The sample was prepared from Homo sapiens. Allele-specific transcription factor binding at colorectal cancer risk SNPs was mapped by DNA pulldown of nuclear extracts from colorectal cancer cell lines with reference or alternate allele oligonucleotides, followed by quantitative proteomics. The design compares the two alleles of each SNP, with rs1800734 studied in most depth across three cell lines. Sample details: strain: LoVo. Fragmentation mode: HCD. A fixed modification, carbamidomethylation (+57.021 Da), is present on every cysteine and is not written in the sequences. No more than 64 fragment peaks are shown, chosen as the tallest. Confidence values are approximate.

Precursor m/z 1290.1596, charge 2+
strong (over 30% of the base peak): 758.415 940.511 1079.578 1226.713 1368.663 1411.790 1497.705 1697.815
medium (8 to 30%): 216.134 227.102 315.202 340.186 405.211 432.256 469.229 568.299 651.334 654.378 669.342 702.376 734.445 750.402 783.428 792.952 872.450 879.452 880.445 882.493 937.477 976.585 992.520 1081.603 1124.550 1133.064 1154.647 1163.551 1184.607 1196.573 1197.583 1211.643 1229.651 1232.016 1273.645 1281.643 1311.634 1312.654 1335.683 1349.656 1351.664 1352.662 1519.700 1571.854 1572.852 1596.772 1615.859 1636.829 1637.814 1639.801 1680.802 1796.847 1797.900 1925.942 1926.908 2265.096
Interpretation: SKVPEIEVTVEGPNNNNPQTSAVR
Estimated probability: 99%
Mods: none; Molecular formula: C108H179N33O40; Error: +2.3 ppm; Matched intensity: 43%; Bond coverage: 12 of 23; Source protein: General transcription factor II-I (GTF2I, P78347); Observed mass: 2578.305 Da
Peak identities: 432.256 y4; 758.415 y7; 872.450 y8; 1311.634 y12; 1368.663 y13; 1497.705 y14; 1596.772 y15; 1697.815 y16; 1925.942 y18; 2265.096 y21; 1133.064 y21++; 216.134 b2; 315.202 b3; 654.378 b6; 783.428 b7; 882.493 b8; 1211.643 b11; 1196.573 y11-H2O; 1680.802 y16-NH3; 1124.550 y21-NH3++; 1281.643 precursor-NH3++; 340.186 internal PEI; 469.229 internal PEIE; 568.299 internal PEIEV; 669.342 internal PEIEVT; 1197.583 y11-H2O isotope